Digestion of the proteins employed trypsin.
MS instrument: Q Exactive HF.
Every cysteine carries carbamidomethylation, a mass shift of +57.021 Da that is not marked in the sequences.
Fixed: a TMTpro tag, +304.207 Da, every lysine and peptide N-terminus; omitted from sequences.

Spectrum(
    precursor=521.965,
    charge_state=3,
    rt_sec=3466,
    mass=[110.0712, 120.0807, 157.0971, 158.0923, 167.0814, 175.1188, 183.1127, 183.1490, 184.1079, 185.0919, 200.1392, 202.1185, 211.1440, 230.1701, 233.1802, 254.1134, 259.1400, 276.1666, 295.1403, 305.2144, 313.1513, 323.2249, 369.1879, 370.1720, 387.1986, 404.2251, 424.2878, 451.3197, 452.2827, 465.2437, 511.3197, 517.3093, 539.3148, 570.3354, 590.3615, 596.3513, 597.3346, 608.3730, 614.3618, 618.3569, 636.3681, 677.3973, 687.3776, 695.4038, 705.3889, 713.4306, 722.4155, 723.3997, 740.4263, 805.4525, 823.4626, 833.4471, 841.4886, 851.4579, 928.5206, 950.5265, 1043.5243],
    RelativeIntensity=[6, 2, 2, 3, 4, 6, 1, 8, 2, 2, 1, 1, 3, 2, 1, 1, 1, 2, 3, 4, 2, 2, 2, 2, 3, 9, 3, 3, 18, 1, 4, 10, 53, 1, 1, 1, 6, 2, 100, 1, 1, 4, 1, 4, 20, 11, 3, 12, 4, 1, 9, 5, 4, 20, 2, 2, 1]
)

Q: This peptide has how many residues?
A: Its length is 11 residues.

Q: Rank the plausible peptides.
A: {"FSPSQVPIQTR": "confident"}

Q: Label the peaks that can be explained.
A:
| m/z | ion |
|---|---|
| 175.1188 | y1 |
| 276.1666 | y2 |
| 404.2251 | y3 |
| 517.3093 | y4 |
| 614.3618 | y5 |
| 713.4306 | y6 |
| 841.4886 | y7 |
| 928.5206 | y8 |
| 452.2827 | b1 |
| 539.3148 | b2 |
| 636.3681 | b3 |
| 723.3997 | b4 |
| 851.4579 | b5 |
| 950.5265 | b6 |
| 158.0923 | y1-NH3 |
| 259.1400 | y2-NH3 |
| 387.1986 | y3-NH3 |
| 596.3513 | y5-H2O |
| 597.3346 | y5-NH3 |
| 618.3569 | b3-H2O |
| 705.3889 | b4-H2O |
| 833.4471 | b5-H2O |
| 424.2878 | a1 |
| 511.3197 | a2 |
| 608.3730 | a3 |
| 695.4038 | a4 |
| 823.4626 | a5 |
| 157.0971 | internal SP-CO |
| 167.0814 | internal SP-H2O |
| 183.1490 | internal PI-CO |
| 185.0919 | internal SP |
| 211.1440 | internal PI |
| 295.1403 | internal PSQ-H2O |
| 313.1513 | internal PSQ |
| 120.0807 | immonium F |
| 305.2144 | tag ion |

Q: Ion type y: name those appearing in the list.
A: y1, y2, y3, y4, y5, y6, y7 and y8.